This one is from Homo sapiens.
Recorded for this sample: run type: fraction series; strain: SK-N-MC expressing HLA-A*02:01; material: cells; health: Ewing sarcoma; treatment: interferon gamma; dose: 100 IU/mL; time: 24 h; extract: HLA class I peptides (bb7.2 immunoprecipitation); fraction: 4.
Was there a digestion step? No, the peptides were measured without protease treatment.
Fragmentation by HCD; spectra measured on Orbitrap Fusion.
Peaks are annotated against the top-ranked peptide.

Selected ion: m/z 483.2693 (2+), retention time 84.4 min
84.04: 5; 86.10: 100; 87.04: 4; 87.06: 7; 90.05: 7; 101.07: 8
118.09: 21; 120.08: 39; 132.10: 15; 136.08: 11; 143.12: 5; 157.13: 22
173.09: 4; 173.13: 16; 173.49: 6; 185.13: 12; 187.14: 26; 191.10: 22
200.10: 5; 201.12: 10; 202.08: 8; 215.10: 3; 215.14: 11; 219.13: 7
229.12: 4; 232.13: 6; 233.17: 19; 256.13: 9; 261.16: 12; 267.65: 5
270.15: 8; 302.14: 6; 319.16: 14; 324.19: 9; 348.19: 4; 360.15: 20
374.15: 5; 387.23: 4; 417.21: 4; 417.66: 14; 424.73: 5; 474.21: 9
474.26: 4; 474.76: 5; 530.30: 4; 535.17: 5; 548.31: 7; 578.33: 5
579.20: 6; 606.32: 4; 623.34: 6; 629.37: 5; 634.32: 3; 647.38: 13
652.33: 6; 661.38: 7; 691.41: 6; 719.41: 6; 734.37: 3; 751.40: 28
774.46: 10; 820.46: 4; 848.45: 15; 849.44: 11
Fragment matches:
118.09	y1 +V
232.13	y2 +N
319.16	y3 +S
261.16	b2 +FL
348.19	b3 +S
548.31	b5 +SL
647.38	b6 +V
848.45	b8 +SN
215.10	y2-NH3
302.14	y3-NH3
417.21	b4-H2O
530.30	b5-H2O
629.37	b6-H2O
233.17	a2
820.46	a8
474.26	precursor-H2O 2+
474.76	precursor-NH3 2+
173.13	int LS-CO
201.12	int LS
202.08	int SN
387.23	int SSLV
86.10	imm L/I
87.06	imm N
120.08	imm F
Possible peptides: {"FLSSLVSNV": 0.99}
Mods: none
Theoretical neutral mass: 964.5229 Da
Backbone bonds with an ion: 6 of 8
Protein: DNA-directed primase/polymerase protein (PRIMPOL, Q96LW4)
Order taken from the database: F1-L2, S4-L5